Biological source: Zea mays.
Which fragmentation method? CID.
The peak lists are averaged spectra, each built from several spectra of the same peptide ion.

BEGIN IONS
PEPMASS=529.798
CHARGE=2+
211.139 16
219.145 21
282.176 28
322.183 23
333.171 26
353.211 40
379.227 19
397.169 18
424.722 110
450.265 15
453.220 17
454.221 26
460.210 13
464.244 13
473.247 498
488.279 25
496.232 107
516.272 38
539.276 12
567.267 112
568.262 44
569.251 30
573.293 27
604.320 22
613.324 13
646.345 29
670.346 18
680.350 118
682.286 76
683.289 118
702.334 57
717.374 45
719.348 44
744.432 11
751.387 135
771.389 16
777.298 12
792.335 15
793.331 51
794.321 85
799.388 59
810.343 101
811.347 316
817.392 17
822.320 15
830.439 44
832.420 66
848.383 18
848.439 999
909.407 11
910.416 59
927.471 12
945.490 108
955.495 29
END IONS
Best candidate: LPPALAYGEK
Certainty: confident, 99%
Modifications: none; Chemical formula: C50H79N11O14; Calculated monoisotopic mass: 1057.5808 Da; Bonds covered: 7 of 9
Peak assignments: [(211.139, "b2"), (282.176, "internal PAL"), (333.171, "y3"), (353.211, "internal PALA"), (379.227, "b4"), (424.722, "y8++"), (450.265, "internal PPALA"), (464.244, "y9-H2O++"), (473.247, "y9++"), (496.232, "y4"), (516.272, "internal PALAY"), (567.267, "y5"), (568.262, "y5 M+1"), (573.293, "internal PALAYG"), (613.324, "internal PPALAY"), (680.350, "y6"), (751.387, "y7"), (848.439, "y8"), (927.471, "y9-H2O"), (945.490, "y9")]